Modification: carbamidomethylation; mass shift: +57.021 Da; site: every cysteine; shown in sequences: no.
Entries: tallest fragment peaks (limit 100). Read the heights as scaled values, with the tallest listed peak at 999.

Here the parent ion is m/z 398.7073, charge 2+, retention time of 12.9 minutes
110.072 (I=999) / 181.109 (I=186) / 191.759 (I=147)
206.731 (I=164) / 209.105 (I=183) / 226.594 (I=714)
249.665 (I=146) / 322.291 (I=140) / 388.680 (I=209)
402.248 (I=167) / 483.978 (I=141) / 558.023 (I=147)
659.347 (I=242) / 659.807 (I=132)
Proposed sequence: HAADGLGR (95%)
PTMs: none
Molecular formula: C32H53N13O11
Mass error: +1.6 ppm
Intensity explained: 67%
Backbone bonds with an ion: 4 of 7
Measured neutral mass: 795.400 Da
Residues the ladder does not order: A3-D4, L6-R8
Matched peaks:
mz,ion
402.248,y(4)
659.347,y(7)
209.105,b(2)
226.594,b(5)++
181.109,a(2)
110.072,H immonium

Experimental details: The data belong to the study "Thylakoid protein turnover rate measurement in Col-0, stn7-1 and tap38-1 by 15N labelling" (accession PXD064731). Sample source (organism): Arabidopsis thaliana. Conditions of this sample: strain: Col-0; genotype: wild type; treatment: 15N metabolic labelling. The enzyme used for digestion was trypsin. Measured on Orbitrap Exploris 240 (HCD).